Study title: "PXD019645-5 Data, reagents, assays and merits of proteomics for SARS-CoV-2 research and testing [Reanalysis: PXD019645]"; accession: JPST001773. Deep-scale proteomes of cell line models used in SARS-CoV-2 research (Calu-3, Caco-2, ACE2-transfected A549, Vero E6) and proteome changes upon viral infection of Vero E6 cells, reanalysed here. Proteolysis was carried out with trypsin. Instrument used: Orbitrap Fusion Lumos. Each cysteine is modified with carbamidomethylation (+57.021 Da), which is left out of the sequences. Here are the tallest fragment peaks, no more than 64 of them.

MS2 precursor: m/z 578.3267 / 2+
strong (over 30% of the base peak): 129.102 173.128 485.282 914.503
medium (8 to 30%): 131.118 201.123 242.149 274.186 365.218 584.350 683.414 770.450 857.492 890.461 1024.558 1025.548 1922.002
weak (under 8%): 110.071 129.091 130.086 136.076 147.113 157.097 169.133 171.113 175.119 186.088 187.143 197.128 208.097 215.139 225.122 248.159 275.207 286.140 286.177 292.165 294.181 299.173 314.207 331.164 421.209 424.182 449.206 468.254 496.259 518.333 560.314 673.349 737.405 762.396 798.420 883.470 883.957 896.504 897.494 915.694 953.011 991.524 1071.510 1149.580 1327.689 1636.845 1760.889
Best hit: LQGSSVVPVNR - 0.98
PTMs: none; Chemical formula: C49H86N16O16; Mass error: -1.7 ppm; Matched intensity: 46%; Bonds covered: 7 of 10; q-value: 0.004; Measured neutral mass: 1154.639 Da
Identified fragments: 914.50 -> y9 | 485.28 -> y4 | 584.35 -> y5 | 770.45 -> y7 | 242.15 -> b2 | 683.41 -> y6 | 1024.56 -> y10-H2O | 857.49 -> y8 | 225.12 -> b2-NH3 | 468.25 -> y4-NH3 | 286.18 -> int SVV | 175.12 -> y1 | 169.13 -> int VP-CO | 299.17 -> b3 | 186.09 -> int QG | 197.13 -> int VP | 896.50 -> y9-H2O